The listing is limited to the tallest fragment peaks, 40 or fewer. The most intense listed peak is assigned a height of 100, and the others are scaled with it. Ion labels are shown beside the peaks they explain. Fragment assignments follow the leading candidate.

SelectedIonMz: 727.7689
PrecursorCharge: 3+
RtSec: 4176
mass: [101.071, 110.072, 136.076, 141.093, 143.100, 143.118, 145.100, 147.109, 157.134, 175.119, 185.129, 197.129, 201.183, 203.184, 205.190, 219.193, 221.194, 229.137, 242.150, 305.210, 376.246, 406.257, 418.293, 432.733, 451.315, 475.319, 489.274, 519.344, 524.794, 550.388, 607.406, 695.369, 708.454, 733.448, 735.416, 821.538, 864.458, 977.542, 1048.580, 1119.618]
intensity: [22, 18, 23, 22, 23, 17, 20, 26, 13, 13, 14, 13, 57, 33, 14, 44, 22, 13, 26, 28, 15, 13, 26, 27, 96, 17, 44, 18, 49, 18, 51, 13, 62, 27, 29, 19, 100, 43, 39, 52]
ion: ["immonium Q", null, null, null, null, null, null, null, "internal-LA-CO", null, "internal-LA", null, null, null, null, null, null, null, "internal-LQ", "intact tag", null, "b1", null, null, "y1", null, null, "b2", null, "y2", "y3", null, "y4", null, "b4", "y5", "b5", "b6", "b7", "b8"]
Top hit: (itraq8)-TLTDELAALQITGVK(itraq8)
How sure: firm, 99%
Modifications: an iTRAQ 8-plex tag on the N-terminus and an iTRAQ 8-plex tag on K15 | Chemical formula: C83[13C]14H169N23[15N]2O30 | Theoretical neutral mass: 2180.2878 Da | Error: -1.3 ppm | Backbone bonds with an ion: 12 of 14 | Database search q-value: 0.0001 | Protein: Estradiol 17-beta-dehydrogenase 11 (HSD17B11, Q8NBQ5) | Protein's organism: Homo sapiens | Observed mass: 2180.285 Da | Order not shown by the fragments: T3-D4, L9-Q10

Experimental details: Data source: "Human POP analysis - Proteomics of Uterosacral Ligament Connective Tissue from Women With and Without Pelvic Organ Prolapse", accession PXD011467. The sample was prepared from Homo sapiens. Sample details: material: uterosacral ligament connective tissue. Enzyme used for proteolysis: trypsin. Mass spectrometer: Q Exactive.